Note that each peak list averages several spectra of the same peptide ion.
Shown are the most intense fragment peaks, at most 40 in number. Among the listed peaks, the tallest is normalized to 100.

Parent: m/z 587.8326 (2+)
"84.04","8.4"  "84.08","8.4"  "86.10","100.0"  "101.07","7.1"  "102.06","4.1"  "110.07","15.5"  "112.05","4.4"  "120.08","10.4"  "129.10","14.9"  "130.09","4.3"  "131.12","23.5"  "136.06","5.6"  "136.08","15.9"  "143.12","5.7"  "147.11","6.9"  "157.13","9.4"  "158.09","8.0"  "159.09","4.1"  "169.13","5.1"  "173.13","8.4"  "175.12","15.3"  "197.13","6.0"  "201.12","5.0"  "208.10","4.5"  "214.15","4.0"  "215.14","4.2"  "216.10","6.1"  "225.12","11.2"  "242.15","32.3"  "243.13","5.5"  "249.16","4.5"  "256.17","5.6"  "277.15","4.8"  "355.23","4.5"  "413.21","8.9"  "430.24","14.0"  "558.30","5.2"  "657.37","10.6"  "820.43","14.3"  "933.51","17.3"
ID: LQLYVQPGTR (secure, 99%)
PTMs: none
Monoisotopic mass: 1173.6506 Da
What each peak is: 175.12: y1 | 430.24: y4 | 558.30: y5 | 657.37: y6 | 820.43: y7 | 933.51: y8 | 242.15: b2 | 355.23: b3 | 158.09: y1-NH3 | 413.21: y4-NH3 | 225.12: b2-NH3 | 214.15: a2 | 249.16: int LY-CO | 277.15: int LY | 84.04: imm(Q-NH3) | 86.10: imm(L/I) | 101.07: imm(Q) | 136.08: imm(Y)

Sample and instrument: Sample origin: Escherichia coli. Fragmentation method: HCD.